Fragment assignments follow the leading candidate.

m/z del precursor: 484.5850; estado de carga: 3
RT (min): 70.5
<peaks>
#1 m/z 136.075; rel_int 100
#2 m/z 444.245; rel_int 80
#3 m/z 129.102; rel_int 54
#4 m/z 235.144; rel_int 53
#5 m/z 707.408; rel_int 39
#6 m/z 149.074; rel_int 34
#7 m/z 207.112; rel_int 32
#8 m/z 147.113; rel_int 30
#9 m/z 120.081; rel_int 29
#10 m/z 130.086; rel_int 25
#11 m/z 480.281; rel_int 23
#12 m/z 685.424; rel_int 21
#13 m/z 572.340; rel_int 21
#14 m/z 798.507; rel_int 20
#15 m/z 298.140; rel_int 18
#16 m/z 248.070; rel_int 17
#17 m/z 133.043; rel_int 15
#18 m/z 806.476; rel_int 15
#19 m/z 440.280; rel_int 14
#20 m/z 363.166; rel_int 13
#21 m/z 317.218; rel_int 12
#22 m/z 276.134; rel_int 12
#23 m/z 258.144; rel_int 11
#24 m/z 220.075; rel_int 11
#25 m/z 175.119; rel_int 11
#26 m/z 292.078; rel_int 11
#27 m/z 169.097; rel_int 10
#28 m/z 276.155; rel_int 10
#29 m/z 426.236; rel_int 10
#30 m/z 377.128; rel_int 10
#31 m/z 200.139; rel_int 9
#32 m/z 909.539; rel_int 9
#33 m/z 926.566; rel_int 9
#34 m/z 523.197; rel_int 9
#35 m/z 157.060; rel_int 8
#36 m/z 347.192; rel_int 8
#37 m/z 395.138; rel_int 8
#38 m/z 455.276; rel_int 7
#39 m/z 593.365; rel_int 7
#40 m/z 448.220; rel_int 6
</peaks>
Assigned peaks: 120.081 = Imm-F, 129.102 = y1-H2O, 130.086 = y1-NH3, 133.043 = Imm-C(cam), 147.113 = y1, 258.144 = y2-H2O, 276.155 = y2, 292.078 = b2, 298.140 = int PAE, 347.192 = y3, 363.166 = int SFQ, 377.128 = int C[Carbamidomethyl]SF-H2O, 395.138 = int C[Carbamidomethyl]SF, 426.236 = y4-H2O, 444.245 = y4, 455.276 = y8-NH3^2, 523.197 = int C[Carbamidomethyl]SFQ, 572.340 = y5, 685.424 = y6, 798.507 = y7, 909.539 = y8-NH3, 926.566 = y8
Candidate: MC[Carbamidomethyl]SFQILKPAEK
Match probability: 99%
Competing matches: nothing close
Mods: carbamidomethylation on C2
Elemental formula: C64H106N16O18S2
Precursor error: +1.3 ppm
Backbone bonds with an ion: 9 of 11
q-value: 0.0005
Cleavage: one end was not made by the enzyme

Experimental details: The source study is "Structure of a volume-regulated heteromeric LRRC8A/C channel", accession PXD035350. The study's record names Homo sapiens and Mus musculus. Affinity-purified complexes digested with iST kit, heavy peptides spiked in; nanoUPLC C18 column, 60 min gradient, Orbitrap Exploris 480 in PRM mode and DDA. The protein sample was treated with trypsin for digestion. The instrument was Orbitrap Exploris 480.